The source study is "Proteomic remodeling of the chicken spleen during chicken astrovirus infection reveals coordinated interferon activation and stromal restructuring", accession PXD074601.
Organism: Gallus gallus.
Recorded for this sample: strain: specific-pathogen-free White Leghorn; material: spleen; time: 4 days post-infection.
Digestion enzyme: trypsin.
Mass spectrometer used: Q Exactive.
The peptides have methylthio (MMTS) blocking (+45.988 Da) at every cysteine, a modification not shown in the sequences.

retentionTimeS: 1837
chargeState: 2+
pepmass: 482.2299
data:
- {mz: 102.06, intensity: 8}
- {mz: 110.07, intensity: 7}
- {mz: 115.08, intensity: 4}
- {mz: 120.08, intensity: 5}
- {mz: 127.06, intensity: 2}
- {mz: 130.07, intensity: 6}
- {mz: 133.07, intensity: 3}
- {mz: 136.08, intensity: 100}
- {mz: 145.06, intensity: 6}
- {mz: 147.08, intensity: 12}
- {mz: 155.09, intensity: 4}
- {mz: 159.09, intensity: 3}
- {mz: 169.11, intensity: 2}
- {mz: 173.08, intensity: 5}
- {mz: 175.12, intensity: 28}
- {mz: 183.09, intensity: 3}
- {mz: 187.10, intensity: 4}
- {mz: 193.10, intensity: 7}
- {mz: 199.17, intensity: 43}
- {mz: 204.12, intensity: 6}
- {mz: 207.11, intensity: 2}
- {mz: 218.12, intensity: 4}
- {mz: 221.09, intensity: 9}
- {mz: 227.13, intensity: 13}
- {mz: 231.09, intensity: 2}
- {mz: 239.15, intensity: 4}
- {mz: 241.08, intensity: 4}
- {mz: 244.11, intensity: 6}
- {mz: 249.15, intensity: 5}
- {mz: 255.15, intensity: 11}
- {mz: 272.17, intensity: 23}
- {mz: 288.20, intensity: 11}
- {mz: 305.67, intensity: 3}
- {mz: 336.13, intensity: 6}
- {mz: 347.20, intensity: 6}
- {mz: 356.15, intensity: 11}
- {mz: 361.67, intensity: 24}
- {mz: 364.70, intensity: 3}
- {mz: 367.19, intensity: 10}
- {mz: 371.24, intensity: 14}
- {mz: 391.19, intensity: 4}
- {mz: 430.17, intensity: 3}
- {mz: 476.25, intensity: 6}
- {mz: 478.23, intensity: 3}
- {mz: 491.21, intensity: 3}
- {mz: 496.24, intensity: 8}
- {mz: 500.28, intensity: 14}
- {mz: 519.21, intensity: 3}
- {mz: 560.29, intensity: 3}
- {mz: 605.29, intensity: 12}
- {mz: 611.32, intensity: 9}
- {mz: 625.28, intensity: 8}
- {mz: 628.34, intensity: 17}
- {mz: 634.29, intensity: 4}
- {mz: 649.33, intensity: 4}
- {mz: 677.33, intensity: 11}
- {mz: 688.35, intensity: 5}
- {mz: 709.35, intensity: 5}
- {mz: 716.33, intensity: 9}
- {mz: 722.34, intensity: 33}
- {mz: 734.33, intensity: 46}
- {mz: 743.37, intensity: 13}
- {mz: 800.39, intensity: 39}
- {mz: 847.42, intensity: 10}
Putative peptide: YGDQEVPR
Conf.: 99%
Modified residues: none | Elemental formula: C41H62N12O15 | Theoretical neutral mass: 962.4458 Da | Intensity explained: 41% | Measured neutral mass: 962.445 Da | Stretches of unproven order: none
Peak labels: 136.08 = imm. Y; 175.12 = y(1); 193.10 = a(2); 221.09 = b(2); 255.15 = y(2)-NH3; 272.17 = y(2); 305.67 = y(5)-H2O++; 371.24 = y(3); 500.28 = y(4); 611.32 = y(5)-NH3; 628.34 = y(5); 743.37 = y(6); 800.39 = y(7)